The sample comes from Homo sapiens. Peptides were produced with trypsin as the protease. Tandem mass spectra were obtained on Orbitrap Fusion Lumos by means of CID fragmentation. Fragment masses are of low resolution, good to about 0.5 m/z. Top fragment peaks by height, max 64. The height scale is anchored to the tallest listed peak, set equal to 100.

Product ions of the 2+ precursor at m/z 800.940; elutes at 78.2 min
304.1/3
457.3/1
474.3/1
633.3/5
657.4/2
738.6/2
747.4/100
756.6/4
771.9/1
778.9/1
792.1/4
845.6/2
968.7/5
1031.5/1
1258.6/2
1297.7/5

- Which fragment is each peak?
  b(10)+ = 1297.7; y(5)+ = 633.3; b(7)+ = 968.7; b(5)+ = 756.6; precursor-H2O++ = 792.1; y(2)+ = 304.1; y(7)+ = 845.6; b(4)+ = 657.4; y(11)+ = 1258.6; y(9)+ = 1031.5; b(2)+ = 457.3

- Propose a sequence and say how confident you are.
  [+229.1629]-INLSVPDTIDER
Reliability: 99%

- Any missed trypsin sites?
  No missed cleavages.

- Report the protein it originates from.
  Plastin-2 (LCP1, P13796), residues 167 to 178; the same sequence is also encoded elsewhere (other genes: 1).

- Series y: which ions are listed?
  y2, y5, y7, y9 and y11.

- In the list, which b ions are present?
  b2, b4, b5, b7 and b10.